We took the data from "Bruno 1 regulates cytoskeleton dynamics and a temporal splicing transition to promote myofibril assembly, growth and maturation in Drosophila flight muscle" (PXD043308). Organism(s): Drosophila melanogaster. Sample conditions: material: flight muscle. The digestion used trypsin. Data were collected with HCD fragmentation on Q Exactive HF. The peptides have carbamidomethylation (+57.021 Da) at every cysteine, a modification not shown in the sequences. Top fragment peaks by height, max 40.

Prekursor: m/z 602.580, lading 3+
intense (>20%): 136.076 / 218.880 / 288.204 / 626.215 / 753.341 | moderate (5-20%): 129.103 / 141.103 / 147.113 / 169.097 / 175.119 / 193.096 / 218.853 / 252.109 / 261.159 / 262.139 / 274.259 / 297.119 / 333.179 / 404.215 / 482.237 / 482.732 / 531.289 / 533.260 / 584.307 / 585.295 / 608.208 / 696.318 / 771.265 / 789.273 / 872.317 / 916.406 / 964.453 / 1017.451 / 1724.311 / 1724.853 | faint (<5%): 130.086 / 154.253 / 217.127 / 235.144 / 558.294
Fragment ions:
| m/z | ion |
|---|---|
| 136.076 | immonium Y |
| 753.341 | y7 |
| 626.215 | b6 |
| 129.103 | y1-H2O |
| 916.406 | y8 |
| 404.215 | y4 |
| 696.318 | y6 |
| 872.317 | b8-H2O |
| 147.113 | y1 |
| 262.139 | y2 |
| 608.208 | b6-H2O |
| 789.273 | b7 |
| 533.260 | y5 |
| 771.265 | b7-H2O |
| 333.179 | y3 |
| 252.109 | b2 |
| 1017.451 | y9 |
| 130.086 | y1-NH3 |
What it could be:
#1 HNDDGSYTYGYEAADK 0.99
PTMs: none
Molecular formula: C77H104N20O31
Calculated monoisotopic mass: 1804.7176 Da
Share of listed intensity explained: 57%
Bond coverage: 11 of 15